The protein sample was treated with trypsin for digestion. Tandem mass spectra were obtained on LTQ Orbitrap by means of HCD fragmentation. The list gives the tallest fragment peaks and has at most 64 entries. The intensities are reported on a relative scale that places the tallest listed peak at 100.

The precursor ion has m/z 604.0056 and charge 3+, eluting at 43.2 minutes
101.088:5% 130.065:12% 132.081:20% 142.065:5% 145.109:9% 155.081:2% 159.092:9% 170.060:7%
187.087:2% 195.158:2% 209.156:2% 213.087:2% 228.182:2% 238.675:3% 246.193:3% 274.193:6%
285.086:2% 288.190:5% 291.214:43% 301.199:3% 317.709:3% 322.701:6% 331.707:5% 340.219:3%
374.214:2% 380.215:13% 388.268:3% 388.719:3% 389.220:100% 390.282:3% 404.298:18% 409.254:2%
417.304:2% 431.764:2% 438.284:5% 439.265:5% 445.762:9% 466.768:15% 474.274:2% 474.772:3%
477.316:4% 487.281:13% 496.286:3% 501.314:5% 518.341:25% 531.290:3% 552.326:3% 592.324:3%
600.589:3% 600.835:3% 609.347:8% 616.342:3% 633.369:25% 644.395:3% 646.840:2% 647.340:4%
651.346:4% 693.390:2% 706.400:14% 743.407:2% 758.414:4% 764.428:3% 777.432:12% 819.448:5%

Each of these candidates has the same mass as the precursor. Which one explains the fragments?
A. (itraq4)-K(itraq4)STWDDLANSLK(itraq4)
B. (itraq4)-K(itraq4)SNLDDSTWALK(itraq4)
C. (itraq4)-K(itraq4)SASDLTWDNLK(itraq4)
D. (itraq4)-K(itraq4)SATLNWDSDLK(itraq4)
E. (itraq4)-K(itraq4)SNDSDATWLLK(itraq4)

C
Matches among the b and y ions: 4 for A, 4 for B, 14 for C, 5 for D and 5 for E.

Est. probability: 0.99
Annotated peaks:
m/z 389.220: b5++
m/z 291.214: y1
m/z 518.341: y3
m/z 633.369: y4
m/z 404.298: y2
m/z 380.215: b5-H2O++
m/z 487.281: b7-H2O++
m/z 777.432: b5
m/z 159.092: Imm-W
m/z 445.762: b6++
m/z 145.109: cleaved tag
m/z 322.701: b4-H2O++
m/z 819.448: y5
m/z 331.707: b4++
m/z 501.314: y3-NH3
m/z 288.190: b3++
m/z 616.342: y4-NH3
m/z 496.286: b7++
m/z 644.395: b4-H2O
m/z 209.156: b1++
m/z 646.840: b9++
m/z 417.304: b1